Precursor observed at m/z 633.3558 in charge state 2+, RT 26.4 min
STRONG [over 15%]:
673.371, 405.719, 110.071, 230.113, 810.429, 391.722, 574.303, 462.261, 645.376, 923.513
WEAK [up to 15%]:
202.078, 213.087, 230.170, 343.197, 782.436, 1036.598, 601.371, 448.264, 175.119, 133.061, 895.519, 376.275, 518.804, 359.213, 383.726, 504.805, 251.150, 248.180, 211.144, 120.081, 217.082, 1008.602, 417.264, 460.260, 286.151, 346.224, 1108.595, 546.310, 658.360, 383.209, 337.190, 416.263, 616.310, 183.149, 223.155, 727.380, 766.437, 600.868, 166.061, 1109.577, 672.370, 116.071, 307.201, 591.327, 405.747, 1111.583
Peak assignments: 133.061 = y1 +N | 230.113 = y2 +P | 343.197 = y3 +L | 359.213 = b1 +[TMT6plex]-E | 460.260 = b2 +T | 574.303 = b3 +N | 673.371 = b4 +V | 810.429 = b5 +H | 405.719 = b5^2 | 923.513 = b6 +L | 462.261 = b6^2 | 1036.598 = b7 +L | 518.804 = b7^2 | 213.087 = y2-NH3 | 546.310 = a3 | 645.376 = a4 | 782.436 = a5 | 895.519 = a6 | 1008.602 = a7 | 183.149 = LP-CO internal | 211.144 = LP internal | 223.155 = HL-CO internal | 251.150 = HL internal | 110.071 = H immonium | 230.170 = cleaved tag
Proposed sequence: [TMT6plex]-ETNVHLLPN - very strong, 99%
Mods: a TMT 6/10/11-plex tag on the N-terminus
Mass error: -0.6 ppm
Protein: Thiazole synthase (thiG, A0AAD1DVE6)
Protein positions: 64-72
Measured neutral mass: 1264.697 Da
Order not fixed by the main ion series: none

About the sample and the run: The biological source of the sample is Chryseobacterium sp. P567. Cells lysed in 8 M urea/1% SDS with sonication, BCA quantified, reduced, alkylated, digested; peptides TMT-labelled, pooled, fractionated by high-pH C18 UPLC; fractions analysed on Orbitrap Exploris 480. The sample: strain: WX1; material: cells; time: 24 h; medium: doxycycline degradation medium. Digested with trypsin. Instrument: Orbitrap Exploris 480, HCD.